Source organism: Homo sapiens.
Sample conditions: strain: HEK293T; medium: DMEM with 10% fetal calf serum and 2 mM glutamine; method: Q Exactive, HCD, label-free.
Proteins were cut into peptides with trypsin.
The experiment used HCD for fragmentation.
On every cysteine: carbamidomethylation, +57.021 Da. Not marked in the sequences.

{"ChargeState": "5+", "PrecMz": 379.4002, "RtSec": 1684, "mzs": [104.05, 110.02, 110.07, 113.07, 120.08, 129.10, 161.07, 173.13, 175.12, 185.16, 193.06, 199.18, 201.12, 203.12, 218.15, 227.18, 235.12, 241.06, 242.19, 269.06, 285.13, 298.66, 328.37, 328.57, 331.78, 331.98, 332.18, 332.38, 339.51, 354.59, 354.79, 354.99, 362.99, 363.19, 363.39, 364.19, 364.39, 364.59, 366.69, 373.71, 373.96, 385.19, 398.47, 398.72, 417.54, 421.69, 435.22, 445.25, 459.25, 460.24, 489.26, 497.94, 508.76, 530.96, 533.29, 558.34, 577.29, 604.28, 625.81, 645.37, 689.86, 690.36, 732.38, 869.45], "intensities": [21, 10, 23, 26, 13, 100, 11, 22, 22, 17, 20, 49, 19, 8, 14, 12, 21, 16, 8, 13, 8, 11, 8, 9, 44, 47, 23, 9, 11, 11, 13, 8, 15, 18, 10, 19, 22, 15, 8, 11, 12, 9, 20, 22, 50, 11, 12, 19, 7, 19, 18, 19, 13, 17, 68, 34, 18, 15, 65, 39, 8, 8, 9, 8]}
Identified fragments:
625.81  y9(2+)
417.54  y9(3+)
110.07  immonium H
175.12  y1
104.05  immonium M
497.94  y11(3+)
460.24  y10(3+)
489.26  y3
577.29  y8(2+)
530.96  y12(3+)
604.28  y4
508.76  y7(2+)
120.08  immonium F
435.22  y6(2+)
339.51  y7(3+)
385.19  y8(3+)
732.38  y5
690.36  y10(2+)+i
689.86  y10(2+)
366.69  y5(2+)
Likeliest peptide: NGMVLKPHFHKDWQR
Certainty: 99%
Modified residues: none | Elemental formula: C86H129N27O20S | Calculated mass: 1891.9628 Da | Explained intensity: 29% | Bond coverage: 11 of 14 | Protein match: Large ribosomal subunit protein eL13 (RPL13, P26373) | Position in protein: 6-20 | Species: Homo sapiens | Neutral mass: 1891.965 Da | Order not fixed by the main ion series: N1-M3, W13-Q14